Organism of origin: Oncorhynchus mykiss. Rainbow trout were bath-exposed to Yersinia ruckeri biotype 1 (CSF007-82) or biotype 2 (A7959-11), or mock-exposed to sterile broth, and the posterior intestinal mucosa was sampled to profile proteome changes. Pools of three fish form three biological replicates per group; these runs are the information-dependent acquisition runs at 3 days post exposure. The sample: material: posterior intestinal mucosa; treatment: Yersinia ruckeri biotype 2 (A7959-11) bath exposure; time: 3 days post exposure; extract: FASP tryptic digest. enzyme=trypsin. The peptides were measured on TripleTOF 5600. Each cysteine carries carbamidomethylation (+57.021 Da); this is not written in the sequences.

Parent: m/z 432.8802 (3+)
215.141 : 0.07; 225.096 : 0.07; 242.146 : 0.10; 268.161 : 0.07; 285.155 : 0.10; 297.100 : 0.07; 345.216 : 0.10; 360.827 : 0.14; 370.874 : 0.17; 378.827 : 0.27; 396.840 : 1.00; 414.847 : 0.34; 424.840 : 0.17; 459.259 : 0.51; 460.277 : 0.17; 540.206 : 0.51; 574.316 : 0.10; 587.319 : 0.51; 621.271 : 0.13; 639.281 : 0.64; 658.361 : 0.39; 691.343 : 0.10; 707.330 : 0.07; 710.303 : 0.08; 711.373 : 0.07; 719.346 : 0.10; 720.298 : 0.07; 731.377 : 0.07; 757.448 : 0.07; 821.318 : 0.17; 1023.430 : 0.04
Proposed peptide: HSDAEVAQNAVR
Probability: 0.99
PTMs: none; Formula: C52H85N19O20; Calculated mass: 1295.6218 Da; Matched intensity: 48%
Explained peaks: 639.28 [b6], 540.21 [b5], 587.32 [y5], 459.26 [y4], 658.36 [y6], 621.27 [b6-H2O], 285.16 [internal NAV], 345.22 [y3], 710.30 [b7], 225.10 [b2], 1023.43 [b10]